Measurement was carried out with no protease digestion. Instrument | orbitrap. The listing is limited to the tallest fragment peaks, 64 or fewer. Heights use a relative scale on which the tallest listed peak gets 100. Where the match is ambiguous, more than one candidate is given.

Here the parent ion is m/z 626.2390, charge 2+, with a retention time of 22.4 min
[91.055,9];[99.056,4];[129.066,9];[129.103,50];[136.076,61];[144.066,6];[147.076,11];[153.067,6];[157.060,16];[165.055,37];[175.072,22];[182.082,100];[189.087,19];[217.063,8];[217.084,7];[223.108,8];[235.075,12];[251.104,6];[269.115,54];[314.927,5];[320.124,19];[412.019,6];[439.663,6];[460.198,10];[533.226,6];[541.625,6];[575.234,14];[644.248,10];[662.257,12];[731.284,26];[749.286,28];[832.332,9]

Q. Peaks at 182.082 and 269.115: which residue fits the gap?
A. Peak-to-peak difference 87.033; matches serine (S), residue mass 87.032.

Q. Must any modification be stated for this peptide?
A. Yes, it is modified: oxidation on M8.

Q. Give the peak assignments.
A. {"y1": 182.082, "y2": 269.115, "b2": 217.084, "b4": 460.198, "b5": 575.234, "b6": 662.257, "b7": 749.286, "y2-H2O": 251.104, "b6-H2O": 644.248, "b7-H2O": 731.284, "b8-CH4SO": 832.332, "b8-H2O++": 439.663, "a2": 189.087, "internal SS-CO": 147.076, "internal SS-H2O": 157.060, "internal SS": 175.072, "internal SM(ox)-H2O": 217.063, "internal SM(ox)": 235.075, "Y immonium": 136.076}

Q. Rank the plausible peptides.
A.
* DTKDDSSM(ox)SSY (99%)

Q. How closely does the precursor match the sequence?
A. The expected m/z is 626.2377, making the error +2.1 ppm.

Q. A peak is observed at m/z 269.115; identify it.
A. The signal at m/z 269.115 is annotated y2: the last 2 residues (SY), charge 1+.

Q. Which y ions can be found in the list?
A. y1 and y2.